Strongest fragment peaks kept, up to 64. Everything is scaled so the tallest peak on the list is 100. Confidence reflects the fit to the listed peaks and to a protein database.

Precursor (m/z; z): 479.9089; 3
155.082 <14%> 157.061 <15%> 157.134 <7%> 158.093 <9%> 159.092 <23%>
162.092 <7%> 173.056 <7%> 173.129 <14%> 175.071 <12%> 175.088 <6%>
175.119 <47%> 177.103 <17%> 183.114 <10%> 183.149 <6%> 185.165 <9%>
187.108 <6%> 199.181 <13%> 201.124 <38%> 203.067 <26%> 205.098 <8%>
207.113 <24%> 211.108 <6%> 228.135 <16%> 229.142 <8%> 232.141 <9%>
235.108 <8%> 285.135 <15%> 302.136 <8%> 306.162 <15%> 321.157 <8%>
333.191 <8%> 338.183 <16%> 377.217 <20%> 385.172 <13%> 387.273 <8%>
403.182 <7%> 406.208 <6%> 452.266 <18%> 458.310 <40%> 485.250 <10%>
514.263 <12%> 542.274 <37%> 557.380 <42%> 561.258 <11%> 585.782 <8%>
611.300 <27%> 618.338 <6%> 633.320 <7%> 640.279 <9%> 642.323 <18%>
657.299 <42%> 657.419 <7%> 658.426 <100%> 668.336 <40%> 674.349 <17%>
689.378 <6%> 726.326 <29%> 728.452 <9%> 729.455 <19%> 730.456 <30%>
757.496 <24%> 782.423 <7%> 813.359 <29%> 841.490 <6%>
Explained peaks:
y1 175.12
y2 338.18
y3 485.25
y4 542.27
y5 657.30
y9 2+ 585.78
y10 2+ 642.32
b2 155.08
b6 668.34
y1-NH3 158.09
y2-NH3 321.16
y5-NH3 640.28
y10-H2O 2+ 633.32
internal-IRED 514.26
Matches:
- GPIREDLN[Deamidated]GFYR (99%)
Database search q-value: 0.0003; From protein: Aminopeptidase (101736750, I3VR76); Protein positions: 131-142; Species: Bombyx mori; Precursor neutral mass: 1436.705 Da; Residues the ladder does not order: G1-P2, R4-D6

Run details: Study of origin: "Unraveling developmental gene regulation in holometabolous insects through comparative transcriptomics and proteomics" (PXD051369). Sample: Bombyx mori. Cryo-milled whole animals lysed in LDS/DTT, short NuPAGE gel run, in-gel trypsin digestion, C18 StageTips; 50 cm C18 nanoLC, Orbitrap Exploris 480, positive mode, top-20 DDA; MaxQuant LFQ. Experimental condition: material: whole animal; time: pupa, day 3 post-pupation; stage: pupa. The proteins underwent trypsin digestion. Recorded with HCD fragmentation (instrument: Orbitrap Exploris 480).